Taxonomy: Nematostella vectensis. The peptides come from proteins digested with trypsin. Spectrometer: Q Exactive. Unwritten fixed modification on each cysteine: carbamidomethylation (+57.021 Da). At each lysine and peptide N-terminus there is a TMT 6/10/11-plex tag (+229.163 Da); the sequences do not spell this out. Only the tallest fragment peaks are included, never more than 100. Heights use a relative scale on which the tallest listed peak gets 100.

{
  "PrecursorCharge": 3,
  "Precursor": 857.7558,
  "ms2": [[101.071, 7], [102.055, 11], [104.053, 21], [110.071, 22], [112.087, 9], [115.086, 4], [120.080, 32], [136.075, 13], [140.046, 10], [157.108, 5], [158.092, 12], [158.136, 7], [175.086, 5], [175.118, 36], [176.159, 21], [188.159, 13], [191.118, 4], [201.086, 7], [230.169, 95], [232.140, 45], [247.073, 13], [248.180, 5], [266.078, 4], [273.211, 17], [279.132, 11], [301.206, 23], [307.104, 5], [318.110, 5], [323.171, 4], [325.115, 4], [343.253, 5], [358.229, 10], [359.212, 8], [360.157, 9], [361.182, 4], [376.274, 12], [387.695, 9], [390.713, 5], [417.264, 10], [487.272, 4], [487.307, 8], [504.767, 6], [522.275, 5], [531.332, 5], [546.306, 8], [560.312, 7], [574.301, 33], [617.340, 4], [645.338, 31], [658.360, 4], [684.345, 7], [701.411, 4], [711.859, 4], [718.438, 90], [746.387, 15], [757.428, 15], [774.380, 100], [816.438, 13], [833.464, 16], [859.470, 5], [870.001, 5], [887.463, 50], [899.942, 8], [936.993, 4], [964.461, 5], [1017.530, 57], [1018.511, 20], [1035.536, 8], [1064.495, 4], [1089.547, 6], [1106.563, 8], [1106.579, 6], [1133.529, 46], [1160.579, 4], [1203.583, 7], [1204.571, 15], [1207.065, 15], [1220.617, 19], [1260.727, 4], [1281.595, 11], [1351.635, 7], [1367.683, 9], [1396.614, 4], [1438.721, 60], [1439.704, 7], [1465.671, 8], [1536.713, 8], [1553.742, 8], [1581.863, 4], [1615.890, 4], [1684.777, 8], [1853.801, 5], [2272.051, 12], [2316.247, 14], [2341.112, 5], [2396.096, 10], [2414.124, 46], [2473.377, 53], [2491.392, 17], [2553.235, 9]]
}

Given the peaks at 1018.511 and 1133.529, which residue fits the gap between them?
It works out to 115.018, which fits aspartate (D) (residue mass 115.027).

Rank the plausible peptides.
  AGSEAEIMDAFNAW[Oxidation]DKEGR (firm, 99%)

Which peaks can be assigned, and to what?
102.06 immonium E | 104.05 immonium M | 112.09 immonium R-NH3 | 120.08 immonium F | 157.11 y1-H2O | 158.09 y1-NH3 | 175.12 y1 | 201.09 internal EA | 230.17 tag ion | 232.14 y2 | 247.07 internal MD | 273.21 a1 | 301.21 b1 | 318.11 internal MDA | 358.23 b2 | 360.16 internal IMD | 361.18 y3 | 417.26 a3 | 487.31 internal KE | 546.31 a4 | 574.30 b4 | 617.34 a5 | 645.34 b5 | 684.35 y9²⁺ | 701.41 y4-NH3 | 718.44 y4 | 746.39 a6 | 774.38 b6 | 816.44 y5-NH3 | 833.46 y5 | 859.47 a7 | 887.46 b7 | 1017.53 y6-H2O | 1018.51 b8 | 1035.54 y6 | 1089.55 y7-NH3 | 1106.58 y7 | 1133.53 b9 | 1203.58 y8-NH3 | 1204.57 b10 | 1220.62 y8 | 1351.64 b11 | 1367.68 y9 | 1438.72 y10 | 1465.67 b12 | 1536.71 b13 | 1553.74 y11 | 1684.78 y12 | 1853.80 b15

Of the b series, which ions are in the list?
b1, b2, b4, b5, b6, b7, b8, b9, b10, b11, b12, b13 and b15.

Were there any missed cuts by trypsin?
The number of missed sites is 1: after K16.

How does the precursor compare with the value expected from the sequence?
The calculated m/z is 857.7565, so the error is -0.8 ppm.

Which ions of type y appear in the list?
y1, y2, y3, y4, y5, y6, y7, y8, y9, y10, y11 and y12.